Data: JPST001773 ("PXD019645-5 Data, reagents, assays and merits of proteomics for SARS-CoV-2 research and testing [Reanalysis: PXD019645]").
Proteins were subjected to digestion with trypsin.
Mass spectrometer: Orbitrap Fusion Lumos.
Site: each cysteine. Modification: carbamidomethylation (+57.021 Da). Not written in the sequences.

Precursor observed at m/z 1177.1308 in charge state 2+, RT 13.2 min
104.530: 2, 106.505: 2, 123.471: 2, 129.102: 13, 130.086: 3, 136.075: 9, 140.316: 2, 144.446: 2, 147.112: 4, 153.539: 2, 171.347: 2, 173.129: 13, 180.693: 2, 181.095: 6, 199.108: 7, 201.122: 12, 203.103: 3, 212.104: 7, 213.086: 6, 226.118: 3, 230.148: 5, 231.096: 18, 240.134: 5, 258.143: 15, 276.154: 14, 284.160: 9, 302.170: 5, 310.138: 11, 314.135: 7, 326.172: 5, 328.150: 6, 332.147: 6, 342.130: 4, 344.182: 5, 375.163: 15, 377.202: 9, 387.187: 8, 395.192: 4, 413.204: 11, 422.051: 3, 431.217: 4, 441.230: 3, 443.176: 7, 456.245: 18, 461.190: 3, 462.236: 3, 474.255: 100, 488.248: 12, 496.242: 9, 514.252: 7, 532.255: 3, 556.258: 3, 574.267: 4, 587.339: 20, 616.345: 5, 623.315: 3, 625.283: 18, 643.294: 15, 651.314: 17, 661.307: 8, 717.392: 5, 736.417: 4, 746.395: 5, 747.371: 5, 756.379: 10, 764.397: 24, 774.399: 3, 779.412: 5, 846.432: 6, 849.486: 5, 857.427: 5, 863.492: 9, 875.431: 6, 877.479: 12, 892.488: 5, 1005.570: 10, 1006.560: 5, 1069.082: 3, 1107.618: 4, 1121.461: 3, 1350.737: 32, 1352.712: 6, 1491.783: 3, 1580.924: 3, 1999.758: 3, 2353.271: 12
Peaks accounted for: 147.112 (y1 +K), 276.154 (y2 +E), 377.202 (y3 +T), 474.255 (y4 +P), 587.339 (y5 +L), 863.492 (y7 +YL), 1350.737 (y11), 201.122 (b2 +SL), 302.170 (b3 +T), 431.217 (b4 +E), 532.255 (b5 +T), 661.307 (b6 +E), 774.399 (b7 +L), 875.431 (b8 +T), 129.102 (y1-H2O), 130.086 (y1-NH3), 258.143 (y2-H2O), 456.245 (y4-H2O), 284.160 (b3-H2O), 413.204 (b4-H2O), 514.252 (b5-H2O), 643.294 (b6-H2O), 756.379 (b7-H2O), 857.427 (b8-H2O), 173.129 (a2), 746.395 (a7), 181.095 (internal PT-H2O), 199.108 (internal PT), 203.103 (internal TE-CO), 212.104 (internal PN), 213.086 (internal TE-H2O), 230.148 (internal TK), 231.096 (internal TE), 310.138 (internal PTE-H2O), 314.135 (internal TET-H2O), 326.172 (internal LTE-H2O), 328.150 (internal PTE), 332.147 (internal TET), 344.182 (internal LTE), 375.163 (internal PNY), 441.230 (internal LPTE), 461.190 (internal TETE), 488.248 (internal PNYL), 651.314 (internal PNYLY), 764.397 (internal PNYLYL), 136.075 (immonium Y)
Rank 1: SLTETELTKPNYLYLLPTEK
ID confidence: near certain
Runners-up: none found
Molecular formula: C108H173N23O35
Monoisotopic mass: 2352.2464 Da
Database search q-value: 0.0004
Residues whose order the peaks leave open: S1-L2, P10-L13, Y14-L15